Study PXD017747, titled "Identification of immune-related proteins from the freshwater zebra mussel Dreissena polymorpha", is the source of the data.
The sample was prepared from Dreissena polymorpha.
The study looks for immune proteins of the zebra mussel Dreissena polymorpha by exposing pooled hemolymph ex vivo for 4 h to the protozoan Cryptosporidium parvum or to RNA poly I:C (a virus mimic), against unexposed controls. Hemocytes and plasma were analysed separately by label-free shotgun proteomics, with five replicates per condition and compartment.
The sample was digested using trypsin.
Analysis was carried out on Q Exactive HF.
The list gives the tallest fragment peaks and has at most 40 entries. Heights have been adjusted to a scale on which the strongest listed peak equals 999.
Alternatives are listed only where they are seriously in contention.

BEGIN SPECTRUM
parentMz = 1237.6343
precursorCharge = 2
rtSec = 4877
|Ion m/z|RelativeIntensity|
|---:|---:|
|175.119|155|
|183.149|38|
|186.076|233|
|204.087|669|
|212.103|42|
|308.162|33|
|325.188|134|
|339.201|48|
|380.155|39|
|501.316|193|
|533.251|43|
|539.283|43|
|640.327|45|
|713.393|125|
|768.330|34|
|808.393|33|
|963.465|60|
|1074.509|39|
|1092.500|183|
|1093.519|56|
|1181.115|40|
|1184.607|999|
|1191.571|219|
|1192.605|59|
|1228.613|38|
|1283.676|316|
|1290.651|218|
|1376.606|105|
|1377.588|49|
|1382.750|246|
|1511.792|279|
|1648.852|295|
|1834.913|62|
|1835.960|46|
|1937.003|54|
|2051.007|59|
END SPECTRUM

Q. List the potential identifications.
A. NPLVDTWHEVVPTC[+57.0215]LPDVNLR
Match probability: 99%

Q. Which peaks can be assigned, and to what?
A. 175.119 is y1; 212.103 is b2; 308.162 is b3-NH3; 325.188 is b3; 501.316 is y4; 539.283 is b5; 640.327 is b6; 713.393 is y6; 808.393 is b7-H2O; 963.465 is b8; 1074.509 is b9-H2O; 1092.500 is b9; 1184.607 is y10; 1191.571 is b10; 1228.613 is p-H2O 2+; 1283.676 is y11; 1290.651 is b11; 1382.750 is y12; 1511.792 is y13; 1648.852 is y14; 1834.913 is y15; 2051.007 is y17

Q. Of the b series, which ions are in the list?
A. b2, b3, b5, b6, b8, b9, b10 and b11.

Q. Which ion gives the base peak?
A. The ion y10 accounts for m/z 1184.607: the last 10 residues (PTCLPDVNLR), charge 1+.

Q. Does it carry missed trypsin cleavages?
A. No missed cleavages.